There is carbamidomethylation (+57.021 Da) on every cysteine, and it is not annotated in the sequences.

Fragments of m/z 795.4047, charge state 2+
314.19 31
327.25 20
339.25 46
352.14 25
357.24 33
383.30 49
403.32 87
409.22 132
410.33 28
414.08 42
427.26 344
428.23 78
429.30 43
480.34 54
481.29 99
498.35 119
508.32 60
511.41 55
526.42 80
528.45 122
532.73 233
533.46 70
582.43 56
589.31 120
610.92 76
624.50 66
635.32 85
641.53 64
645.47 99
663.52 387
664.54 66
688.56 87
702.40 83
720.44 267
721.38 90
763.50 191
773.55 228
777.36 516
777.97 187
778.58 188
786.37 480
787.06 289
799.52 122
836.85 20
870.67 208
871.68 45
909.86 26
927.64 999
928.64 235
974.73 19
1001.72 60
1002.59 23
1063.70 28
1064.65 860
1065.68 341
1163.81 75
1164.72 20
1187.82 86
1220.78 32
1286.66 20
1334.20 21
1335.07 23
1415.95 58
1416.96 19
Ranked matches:
  [Delta:H(2)C(2)]-AGTNGVHGAPLGEVER - fair, 80%
Neutral mass: 1588.795 Da
Explained peaks:
352.14: b4-H2O
403.32: y3
409.22: b5-H2O
427.26: b5
428.23: b5 isotope
498.35: a6
508.32: b6-H2O
526.42: b6
582.43: y11^2
589.31: y5
610.92: y12^2
635.32: a7
645.47: b7-H2O
663.52: b7
664.54: b7 isotope
702.40: y6 or b8-H2O
720.44: b8
721.38: b8 isotope
763.50: a9
773.55: b9-H2O
786.37: prec-H2O^2
799.52: y7
870.67: y8
871.68: y8 isotope
927.64: y9
928.64: y9 isotope
1001.72: b11
1002.59: b11 isotope
1064.65: y10
1065.68: y10 isotope
1163.81: y11
1164.72: y11 isotope
1187.82: b13
1220.78: y12
1286.66: b14
1415.95: b15
1416.96: b15 isotope

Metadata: Sample species: Staphylococcus aureus subsp. aureus str. Newman. Recorded for this sample: strain: Newman; material: cells; medium: chemically defined medium without methionine; treatment: methionine addition after methionine deprivation; dose: 10 mM methionine. Protein cleavage by trypsin. Low-resolution MS/MS; allow 0.5 m/z on fragment masses.